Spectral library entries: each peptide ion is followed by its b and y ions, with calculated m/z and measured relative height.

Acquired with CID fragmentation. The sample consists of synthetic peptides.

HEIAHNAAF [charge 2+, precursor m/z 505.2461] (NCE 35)
166.086 | 0.025 = y1
226.119 | 0.003 = b4^2
237.123 | 0.027 = y2
267.109 | 0.041 = b2
294.648 | 0.010 = b5^2
308.160 | 0.006 = y3
351.670 | 0.184 = b6^2
372.195 | 0.004 = y7^2
380.193 | 0.018 = b3
387.188 | 0.711 = b7^2
422.203 | 0.036 = y4
422.707 | 1.000 = b8^2
451.230 | 0.019 = b4
559.262 | 0.011 = y5
588.289 | 0.047 = b5
630.299 | 0.022 = y6
702.332 | 0.016 = b6
743.383 | 0.051 = y7
773.369 | 0.039 = b7
844.406 | 0.023 = b8
872.426 | 0.018 = y8

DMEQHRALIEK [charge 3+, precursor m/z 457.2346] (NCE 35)
147.113 | 0.034 = y1
195.123 | 0.001 = y3^2
247.075 | 0.053 = b2
276.155 | 0.008 = y2
365.235 | 0.079 = y6^2
376.117 | 0.022 = b3
389.239 | 0.017 = y3
399.172 | 0.061 = b6^2
433.764 | 0.118 = y7^2
434.690 | 0.053 = b7^2
491.232 | 0.090 = b8^2
497.793 | 0.171 = y8^2
502.324 | 0.016 = y4
504.176 | 0.005 = b4
547.774 | 0.096 = b9^2
562.315 | 1.000 = y9^2
573.361 | 0.039 = y5
612.296 | 0.446 = b10^2
627.835 | 0.032 = y10^2
641.235 | 0.019 = b5
729.462 | 0.003 = y6
797.336 | 0.004 = b6
866.521 | 0.005 = y7
868.373 | 0.002 = b7
981.457 | 0.004 = b8
994.579 | 0.001 = y8
1094.541 | 0.001 = b9

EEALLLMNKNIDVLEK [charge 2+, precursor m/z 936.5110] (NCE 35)
276.155 | 0.031 = y2
330.130 | 0.072 = b3
389.239 | 0.149 = y3
443.214 | 0.085 = b4
479.782 | 0.004 = y8^2
488.308 | 0.402 = y4
536.803 | 0.021 = y9^2
556.298 | 0.139 = b5
578.805 | 0.029 = b10^2
602.324 | 0.026 = y10^2
603.335 | 0.182 = y5
635.347 | 0.022 = b11^2
658.866 | 0.118 = y11^2
669.382 | 0.141 = b6
692.861 | 0.153 = b12^2
715.408 | 0.156 = y12^2
716.419 | 0.130 = y6
742.395 | 0.061 = b13^2
771.950 | 0.229 = y13^2
798.937 | 0.062 = b14^2
800.422 | 0.113 = b7
807.468 | 0.396 = y14^2
830.462 | 0.377 = y7
863.458 | 0.070 = b15^2
871.990 | 0.234 = y15^2
914.465 | 0.243 = b8
958.557 | 0.193 = y8
1042.560 | 0.079 = b9
1072.600 | 0.646 = y9
1156.603 | 0.085 = b10
1203.640 | 1.000 = y10
1269.687 | 0.167 = b11
1316.724 | 0.846 = y11
1384.714 | 0.569 = b12
1429.808 | 0.278 = y12
1483.782 | 0.213 = b13
1542.892 | 0.023 = y13
1596.867 | 0.162 = b14
1613.929 | 0.014 = y14
1725.909 | 0.139 = b15
1742.972 | 0.005 = y15

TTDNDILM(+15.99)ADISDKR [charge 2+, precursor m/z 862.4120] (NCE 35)
303.214 | 0.665 = y2
318.130 | 0.016 = b3
418.241 | 0.058 = y3
432.173 | 0.047 = b4
476.232 | 0.025 = y8^2
505.273 | 0.291 = y4
532.774 | 0.031 = y9^2
547.199 | 0.291 = b5
589.316 | 0.157 = y10^2
618.357 | 0.854 = y5
646.829 | 0.112 = y11^2
660.284 | 0.168 = b6
703.851 | 0.987 = y12^2
733.384 | 0.461 = y6
761.364 | 0.473 = y13^2
773.368 | 0.172 = b7
775.356 | 0.052 = b14^2
804.421 | 0.800 = y7
811.888 | 0.118 = y14^2
920.403 | 0.078 = b8
951.456 | 0.739 = y8
991.440 | 0.088 = b9
1064.541 | 1.000 = y9
1106.467 | 0.358 = b10
1177.625 | 0.473 = y10
1219.551 | 0.130 = b11
1292.651 | 0.097 = y11
1306.583 | 0.032 = b12
1406.694 | 0.016 = y12
1421.610 | 0.346 = b13
1521.721 | 0.031 = y13
1549.705 | 0.039 = b14
1622.769 | 0.004 = y14

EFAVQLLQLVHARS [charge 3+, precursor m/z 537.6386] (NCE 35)
167.098 | 0.001 = y3^2
235.627 | 0.014 = y4^2
262.151 | 0.002 = y2
277.118 | 0.007 = b2
285.161 | 0.017 = y5^2
333.188 | 0.005 = y3
341.703 | 0.055 = y6^2
348.155 | 0.003 = b3
405.733 | 0.138 = y7^2
447.224 | 0.007 = b4
462.275 | 0.249 = y8^2
470.247 | 0.009 = y4
518.817 | 0.337 = y9^2
569.315 | 0.003 = y5
582.846 | 1.000 = y10^2
632.380 | 0.176 = y11^2
639.864 | 0.001 = b11^2
667.899 | 0.086 = y12^2
675.382 | 0.001 = b12^2
682.399 | 0.003 = y6
688.366 | 0.001 = b6
741.433 | 0.002 = y13^2
753.433 | 0.001 = b13^2
801.451 | 0.001 = b7
810.458 | 0.001 = y7
923.542 | 0.001 = y8
929.509 | 0.001 = b8
1036.626 | 0.001 = y9
1042.593 | 0.001 = b9

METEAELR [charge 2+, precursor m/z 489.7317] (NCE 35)
175.119 | 0.037 = y1
261.090 | 0.348 = b2
288.203 | 0.205 = y2
309.166 | 0.001 = y5^2
359.690 | 0.030 = y6^2
362.138 | 0.076 = b3
417.246 | 0.075 = y3
424.211 | 0.012 = y7^2
562.218 | 0.024 = b5
617.325 | 0.135 = y5
691.260 | 0.040 = b6
718.373 | 1.000 = y6
804.344 | 0.020 = b7
847.416 | 0.127 = y7

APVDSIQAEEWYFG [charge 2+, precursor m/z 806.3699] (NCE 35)
268.166 | 0.053 = b3
383.193 | 0.066 = b4
386.171 | 0.208 = y3
470.225 | 0.033 = b5
572.250 | 0.385 = y4
583.309 | 0.250 = b6
701.293 | 0.525 = y5
711.367 | 0.486 = b7
782.404 | 0.415 = b8
830.336 | 0.125 = y6
901.373 | 0.257 = y7
911.447 | 0.900 = b9
1029.431 | 0.298 = y8
1040.490 | 0.555 = b10
1142.515 | 0.033 = y9
1226.569 | 0.711 = b11
1229.547 | 0.038 = y10
1344.574 | 0.146 = y11
1389.632 | 1.000 = b12

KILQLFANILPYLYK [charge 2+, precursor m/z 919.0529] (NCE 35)
310.176 | 0.057 = y2
355.270 | 0.071 = b3
423.260 | 0.071 = y3
455.276 | 0.006 = y7^2
483.329 | 0.023 = b4
512.297 | 0.008 = y8^2
521.326 | 0.014 = b9^2
586.324 | 0.060 = y4
596.413 | 0.118 = b5
621.350 | 0.017 = y10^2
626.395 | 0.023 = b11^2
677.892 | 0.011 = y11^2
683.376 | 1.000 = y5
707.926 | 0.078 = b12^2
743.481 | 0.170 = b6
764.469 | 0.039 = b13^2
796.460 | 0.425 = y6
798.463 | 0.068 = y13^2
814.519 | 0.136 = b7
846.000 | 0.042 = b14^2
909.544 | 0.182 = y7
928.561 | 0.036 = b8
1023.587 | 0.271 = y8
1041.646 | 0.229 = b9
1094.625 | 0.327 = y9
1154.730 | 0.737 = b10
1241.693 | 0.518 = y10
1251.782 | 0.033 = b11
1354.777 | 0.234 = y11
1414.846 | 0.066 = b12
1482.836 | 0.108 = y12
1527.930 | 0.107 = b13
1595.920 | 0.357 = y13
1690.993 | 0.032 = b14
1709.004 | 0.033 = y14

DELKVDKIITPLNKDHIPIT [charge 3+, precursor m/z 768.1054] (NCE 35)
233.150 | 0.003 = y2
245.077 | 0.014 = b2
330.202 | 0.128 = y3
348.190 | 0.001 = y6^2
350.679 | 0.001 = b6^2
358.161 | 0.008 = b3
412.237 | 0.002 = y7^2
414.727 | 0.001 = b7^2
443.286 | 0.013 = y4
469.259 | 0.002 = y8^2
471.269 | 0.006 = b8^2
486.256 | 0.005 = b4
527.811 | 0.013 = b9^2
574.327 | 0.045 = y10^2
578.335 | 0.015 = b10^2
580.345 | 0.008 = y5
585.324 | 0.018 = b5
624.851 | 0.013 = y11^2
626.861 | 0.008 = b11^2
681.393 | 0.030 = y12^2
683.403 | 0.010 = b12^2
695.372 | 0.012 = y6
700.351 | 0.032 = b6
737.935 | 0.016 = y13^2
740.424 | 0.043 = b13^2
801.983 | 0.013 = y14^2
804.472 | 0.006 = b14^2
823.467 | 0.009 = y7
828.446 | 0.015 = b7
859.496 | 0.017 = y15^2
861.985 | 0.021 = b15^2
909.030 | 0.047 = y16^2
930.515 | 0.055 = b16^2
937.510 | 0.021 = y8
941.530 | 0.022 = b8
973.078 | 0.116 = y17^2
987.057 | 1.000 = b17^2
1029.620 | 0.025 = y18^2
1035.583 | 0.012 = b18^2
1050.594 | 0.006 = y9
1054.614 | 0.042 = b9
1092.125 | 0.010 = b19^2
1147.647 | 0.044 = y10
1155.662 | 0.050 = b10
1248.695 | 0.010 = y11
1252.715 | 0.001 = b11
1361.779 | 0.002 = y12
1365.799 | 0.003 = b12
1474.863 | 0.001 = y13
1479.842 | 0.003 = b13
1607.937 | 0.001 = b14
1722.964 | 0.001 = b15

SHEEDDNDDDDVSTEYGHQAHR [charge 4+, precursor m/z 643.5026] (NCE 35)
225.098 | 0.023 = b2
242.095 | 0.004 = b4^2
256.140 | 0.006 = y4^2
290.144 | 0.002 = y7^3
312.178 | 0.014 = y2
324.670 | 0.012 = y5^2
333.158 | 0.003 = y8^3
353.181 | 0.022 = y6^2
354.141 | 0.016 = b3
357.122 | 0.026 = b6^2
383.215 | 0.025 = y3
395.851 | 0.024 = y10^3
414.144 | 0.071 = b7^2
428.874 | 0.039 = y11^3
434.712 | 0.091 = y7^2
467.216 | 0.022 = y12^3
471.657 | 0.182 = b8^2
483.183 | 0.062 = b4
499.234 | 0.084 = y8^2
505.559 | 0.051 = y13^3
511.274 | 0.057 = y4
529.171 | 0.274 = b9^2
543.901 | 0.094 = y14^3
549.757 | 0.296 = y9^2
582.243 | 0.126 = y15^3
586.684 | 0.111 = b10^2
593.273 | 1.000 = y10^2
598.210 | 0.110 = b5
620.258 | 0.130 = y16^3
648.332 | 0.017 = y5
658.600 | 0.036 = y17^3
687.579 | 0.004 = b18^3
693.732 | 0.296 = b12^2
696.942 | 0.013 = y18^3
700.321 | 0.456 = y12^2
705.354 | 0.034 = y6
713.237 | 0.122 = b6
730.265 | 0.013 = b19^3
737.248 | 0.056 = b13^2
739.957 | 0.024 = y19^3
753.944 | 0.007 = b20^3
757.835 | 0.670 = y13^2
782.971 | 0.020 = y20^3
787.772 | 0.006 = b14^2
799.630 | 0.010 = b21^3
815.348 | 0.670 = y14^2
827.280 | 0.100 = b7
828.657 | 0.063 = y21^3
852.293 | 0.024 = b15^2
868.417 | 0.029 = y7
872.862 | 0.303 = y15^2
929.883 | 0.023 = y16^2
933.825 | 0.003 = b16^2
942.307 | 0.065 = b8
962.335 | 0.001 = b17^2
997.460 | 0.004 = y8
1044.910 | 0.005 = y18^2
1057.334 | 0.023 = b9
1094.894 | 0.002 = b19^2
1098.508 | 0.003 = y9
1109.431 | 0.002 = y19^2
1130.413 | 0.001 = b20^2
1172.361 | 0.007 = b10
1185.540 | 0.001 = y10
1198.942 | 0.001 = b21^2
1242.482 | 0.001 = y21^2
1287.388 | 0.035 = b11
1386.456 | 0.001 = b12

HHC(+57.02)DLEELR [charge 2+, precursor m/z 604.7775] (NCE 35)
175.119 | 0.035 = y1
273.648 | 0.020 = y4^2
275.125 | 0.211 = b2
288.203 | 0.164 = y2
330.190 | 0.010 = y5^2
332.137 | 0.018 = b5^2
417.246 | 0.072 = y3
461.180 | 0.020 = b7^2
536.248 | 1.000 = y8^2
546.288 | 0.039 = y4
550.183 | 0.205 = b4
659.372 | 0.158 = y5
663.267 | 0.020 = b5
774.399 | 0.101 = y6
792.309 | 0.055 = b6
921.352 | 0.176 = b7
934.430 | 0.572 = y7
1034.436 | 0.035 = b8
1071.489 | 0.061 = y8

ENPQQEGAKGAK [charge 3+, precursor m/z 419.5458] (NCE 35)
138.089 | 0.002 = y3^2
147.113 | 0.022 = y1
202.137 | 0.014 = y4^2
218.150 | 0.003 = y2
237.655 | 0.008 = y5^2
244.093 | 0.101 = b2
266.166 | 0.046 = y6^2
275.171 | 0.026 = y3
330.687 | 0.153 = y7^2
341.146 | 0.284 = b3
394.717 | 0.177 = y8^2
403.266 | 0.118 = y4
469.204 | 0.019 = b4
491.733 | 0.067 = b9^2
507.272 | 1.000 = y10^2
531.325 | 0.020 = y6
555.762 | 0.038 = b11^2
564.294 | 0.021 = y11^2
597.263 | 0.003 = b5
854.364 | 0.006 = b8

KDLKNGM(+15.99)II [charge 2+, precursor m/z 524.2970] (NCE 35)
243.158 | 0.014 = b4^2
244.129 | 0.193 = b2
245.186 | 0.186 = y2
300.179 | 0.004 = b5^2
346.194 | 0.007 = y6^2
357.213 | 0.347 = b3
392.221 | 0.041 = y3
402.208 | 0.136 = b7^2
449.243 | 0.219 = y4
458.750 | 0.864 = b8^2
460.250 | 0.040 = y8^2
485.308 | 0.341 = b4
563.286 | 0.074 = y5
599.351 | 0.083 = b5
656.373 | 0.054 = b6
691.381 | 0.223 = y6
803.408 | 0.280 = b7
804.465 | 0.623 = y7
916.492 | 0.052 = b8
919.492 | 1.000 = y8